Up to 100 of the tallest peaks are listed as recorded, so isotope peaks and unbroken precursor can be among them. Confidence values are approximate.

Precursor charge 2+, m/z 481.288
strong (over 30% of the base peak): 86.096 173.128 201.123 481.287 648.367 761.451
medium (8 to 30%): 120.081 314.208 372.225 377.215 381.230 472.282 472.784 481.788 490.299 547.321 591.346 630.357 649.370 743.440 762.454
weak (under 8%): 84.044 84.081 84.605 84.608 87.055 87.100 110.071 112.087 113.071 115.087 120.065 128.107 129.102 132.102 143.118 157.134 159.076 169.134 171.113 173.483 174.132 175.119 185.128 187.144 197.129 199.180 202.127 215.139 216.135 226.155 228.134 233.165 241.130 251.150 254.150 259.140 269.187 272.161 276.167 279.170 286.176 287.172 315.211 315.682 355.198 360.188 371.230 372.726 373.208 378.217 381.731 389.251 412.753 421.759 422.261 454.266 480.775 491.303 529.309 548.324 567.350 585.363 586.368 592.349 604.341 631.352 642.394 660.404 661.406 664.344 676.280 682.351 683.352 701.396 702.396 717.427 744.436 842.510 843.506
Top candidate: SLIGTLTRT [confident]
Modified residues: none
Elemental formula: C41H76N12O14
Bond coverage: 7 of 8
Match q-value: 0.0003
Source protein: Protein phosphatase 1 regulatory subunit 21 (PPP1R21, Q6ZMI0)
Organism: Homo sapiens
Neutral mass: 960.561 Da
Order taken from the database: S1-L2
Peaks accounted for: 648.367 (y6+) | 86.096 (imm L/I) | 173.128 (a2+) | 761.451 (y7+) | 201.123 (b2+) | 481.287 (p++) | 472.282 (b5+) | 649.370 (y6+ isotope) | 381.230 (y7++) | 762.454 (y7+ isotope) | 481.788 (p++ isotope) | 591.346 (y5+) | 314.208 (b3+) | 490.299 (y4+) | 630.357 (y6-H2O+) | 377.215 (y3+) | 372.225 (y7-H2O++) | 743.440 (y7-H2O+) | 421.759 (b8++) | 381.731 (y7++ isotope) | 254.150 (internal-IGT-H2O) | 259.140 (y2-NH3+) | 171.113 (internal-IG) | 276.167 (y2+) | 174.132 (a2+ isotope) | 272.161 (internal-IGT) | 187.144 (internal-TL-CO) | 592.349 (y5+ isotope) | 87.100 (imm L/I isotope) | 143.118 (internal-IG-CO) | 842.510 (b8+) | 215.139 (internal-TL) | 371.230 (b4+) | 202.127 (b2+ isotope) | 360.188 (y3-NH3+) | 412.753 (b8-H2O++) | 120.065 (y1+) | 422.261 (b8++ isotope) | 372.726 (y7-H2O++ isotope) | 112.087 (imm R-NH3) | 491.303 (y4+ isotope) | 585.363 (b6+) | 373.208 (internal-GTLT) | 315.211 (b3+ isotope) | 287.172 (y5-H2O++) | 159.076 (internal-GT) | 315.682 (y6-H2O++) | 454.266 (b5-H2O+) | 843.506 (b8+ isotope) | 567.350 (b6-H2O+) | 586.368 (b6+ isotope) | 197.129 (internal-TL-H2O) | 378.217 (y3+ isotope)

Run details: Species of origin: Homo sapiens. Experimental condition: run type: fraction series; strain: SK-N-MC expressing HLA-A*02:01; material: cells; health: Ewing sarcoma; treatment: interferon gamma; dose: 100 IU/mL; time: 24 h; extract: HLA class I peptides (bb7.2 immunoprecipitation); fraction: 3. The peptides were measured without protease digestion. The measurements used Orbitrap Fusion as the mass spectrometer and HCD for fragmentation.